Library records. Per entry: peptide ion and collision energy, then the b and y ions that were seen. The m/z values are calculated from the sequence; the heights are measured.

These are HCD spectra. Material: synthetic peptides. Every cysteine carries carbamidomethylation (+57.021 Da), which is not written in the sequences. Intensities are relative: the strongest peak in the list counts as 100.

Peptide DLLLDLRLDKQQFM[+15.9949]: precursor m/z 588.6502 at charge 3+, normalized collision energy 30
(768.416, 100.0) (y12^2+)
(711.874, 83.0) (y11^2+)
(229.118, 49.0) (b2)
(597.819, 36.0) (y9^2+)
(655.332, 36.0) (y10^2+)
(342.202, 12.0) (b3)
(313.122, 11.0) (y2)
(166.053, 5.0) (y1)
(839.499, 4.0) (b7)
(697.334, 3.0) (y5)
(441.180, 2.0) (y3)
(569.239, 2.0) (y4)
(726.414, 2.0) (b12^2+)
(824.958, 1.0) (y13^2+)
(925.445, 1.0) (y7)

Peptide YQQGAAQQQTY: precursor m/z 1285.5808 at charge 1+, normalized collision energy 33
(292.129, 100.0) (b2)
(548.246, 88.0) (b5)
(619.283, 87.0) (b6)
(420.188, 86.0) (b3)
(747.342, 73.0) (b7)
(875.401, 56.0) (b8)
(667.305, 35.0) (y5)
(411.187, 31.0) (y3)
(994.459, 28.0) (y9)
(539.246, 25.0) (y4)
(182.081, 20.0) (y1)

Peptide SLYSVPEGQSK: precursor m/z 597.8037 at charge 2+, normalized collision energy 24
(645.320, 100.0) (y6)
(994.484, 32.0) (y9)
(831.421, 30.0) (y8)
(201.123, 19.0) (b2)
(497.746, 14.0) (y9^2+)
(744.389, 13.0) (y7)
(364.187, 9.0) (b3)
(451.219, 6.0) (b4)
(548.267, 4.0) (y5)
(550.287, 4.0) (b5)
(419.225, 3.0) (y4)
(147.113, 2.0) (y1)
(234.145, 2.0) (y2)
(323.164, 1.0) (y6^2+)
(372.698, 1.0) (y7^2+)

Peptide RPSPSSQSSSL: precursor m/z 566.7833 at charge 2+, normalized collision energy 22
(219.134, 100.0) (y2)
(914.433, 96.4) (b9)
(501.236, 67.9) (b10^2+)
(740.369, 48.2) (b7)
(827.401, 48.2) (b8)
(1001.465, 35.7) (b10)
(306.166, 26.8) (y3)
(132.102, 23.2) (y1)
(393.198, 23.2) (y4)
(414.204, 23.2) (b8^2+)
(457.720, 21.4) (b9^2+)
(254.161, 19.6) (b2)
(341.193, 12.5) (b3)
(612.310, 12.5) (b6)
(792.373, 12.5) (y8)
(879.405, 10.7) (y9)
(525.278, 8.9) (b5)
(521.257, 7.1) (y5)
(370.688, 5.4) (b7^2+)
(608.289, 5.4) (y6)

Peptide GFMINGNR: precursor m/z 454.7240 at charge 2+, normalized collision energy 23
(460.226, 100.0) (y4)
(573.310, 97.0) (y5)
(704.351, 77.0) (y6)
(336.138, 43.0) (b3)
(352.679, 41.0) (y6^2+)
(205.097, 36.0) (b2)
(346.183, 19.0) (y3)
(449.222, 6.0) (b4)
(426.213, 5.0) (y7^2+)
(175.119, 2.0) (y1)
(287.159, 2.0) (y5^2+)
(289.162, 2.0) (y2)

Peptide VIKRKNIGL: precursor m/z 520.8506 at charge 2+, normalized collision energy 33
(828.541, 100.0) (y7)
(426.793, 63.0) (b7^2+)
(455.303, 46.0) (b8^2+)
(471.316, 39.0) (y8^2+)
(414.774, 34.0) (y7^2+)
(739.494, 20.0) (b6)
(700.446, 18.0) (y6)
(189.123, 16.0) (y2)
(370.250, 15.0) (b6^2+)
(625.451, 13.0) (b5)
(213.160, 10.0) (b2)
(132.102, 7.0) (y1)
(544.345, 6.0) (y5)
(852.578, 6.0) (b7)
(302.207, 5.0) (y3)
(497.356, 5.0) (b4)
(909.599, 4.0) (b8)

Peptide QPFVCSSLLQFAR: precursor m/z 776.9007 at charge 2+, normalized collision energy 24
(1081.546, 100.0) (y9)
(921.515, 73.0) (y8)
(521.283, 43.0) (y4)
(634.367, 35.0) (y5)
(393.224, 34.0) (y3)
(834.483, 33.0) (y7)
(747.451, 19.0) (y6)
(246.156, 16.0) (y2)
(472.255, 15.0) (b4)
(1327.683, 15.0) (y11)
(541.277, 14.0) (y9^2+)
(1180.614, 13.0) (y10)
(175.119, 12.0) (y1)
(590.811, 11.0) (y10^2+)
(664.345, 10.0) (y11^2+)
(712.871, 10.0) (y12^2+)
(373.187, 6.0) (b3)
(226.119, 3.0) (b2)
(632.286, 2.0) (b5)

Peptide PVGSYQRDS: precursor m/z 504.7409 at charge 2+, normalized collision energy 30
(812.353, 100.0) (y7)
(505.237, 36.0) (y4)
(911.422, 31.0) (y8)
(197.128, 23.0) (b2)
(668.300, 7.0) (y5)
(755.332, 7.0) (y6)
(254.150, 5.0) (b3)
(452.220, 3.0) (b8^2+)
(341.182, 2.0) (b4)
(377.178, 2.0) (y3)
(456.215, 2.0) (y8^2+)
(106.050, 1.0) (y1)

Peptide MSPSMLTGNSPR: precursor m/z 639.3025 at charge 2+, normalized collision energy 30
(530.268, 100.0) (y5)
(631.316, 48.0) (y6)
(744.400, 36.0) (y7)
(962.472, 28.0) (y9)
(875.440, 25.0) (y8)
(1059.525, 23.0) (y10)
(316.133, 12.0) (b3)
(219.080, 8.0) (b2)
(272.172, 6.0) (y2)
(573.782, 6.0) (y11^2+)
(1146.557, 4.0) (y11)
(359.204, 3.0) (y3)
(403.165, 3.0) (b4)
(473.247, 3.0) (y4)
(534.205, 2.0) (b5)
(175.119, 1.0) (y1)

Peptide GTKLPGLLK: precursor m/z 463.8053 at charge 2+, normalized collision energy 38
(527.355, 100.0) (y5)
(147.113, 37.0) (y1)
(640.439, 37.0) (y6)
(260.197, 29.0) (y2)
(400.255, 25.0) (b4)
(430.302, 12.0) (y4)
(554.330, 10.0) (b6)
(768.534, 8.0) (y7)
(287.171, 7.0) (b3)
(667.414, 7.0) (b7)
(159.076, 6.0) (b2)
(373.281, 6.0) (y3)